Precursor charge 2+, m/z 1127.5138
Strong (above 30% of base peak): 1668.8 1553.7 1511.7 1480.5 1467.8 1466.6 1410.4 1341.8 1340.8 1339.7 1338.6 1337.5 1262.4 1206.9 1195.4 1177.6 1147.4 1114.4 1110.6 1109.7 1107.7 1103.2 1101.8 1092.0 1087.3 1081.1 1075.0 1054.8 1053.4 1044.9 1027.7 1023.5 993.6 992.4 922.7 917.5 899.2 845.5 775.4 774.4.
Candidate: DGTAELNSEC(cam)GQFAC(cam)NVLLR
Probability correct: 0.90
Elemental formula: C92H148N28O34S2
Error: -1.1 ppm
Cleavages seen: 7 of 19
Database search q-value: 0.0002
Measured neutral mass: 2253.013 Da
Peak annotations:
y11 1337.5
y7 845.5
y8 992.4
y13 1553.7
y10 1177.6
y6 774.4
y11 M+1 1338.6
y12 M+1 1467.8
y8 M+1 993.6
y12 1466.6
y6 M+1 775.4
b14 1480.5
b12 1262.4

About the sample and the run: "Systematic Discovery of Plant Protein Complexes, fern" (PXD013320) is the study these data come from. Sample species: Ceratopteris richardii. Recorded for this sample: run type: fraction series; material: frond extract; extract: native extract, size exclusion chromatography. Digestion was done with trypsin. Analysis was carried out on Orbitrap Fusion. Fragment tolerance: 0.5 m/z.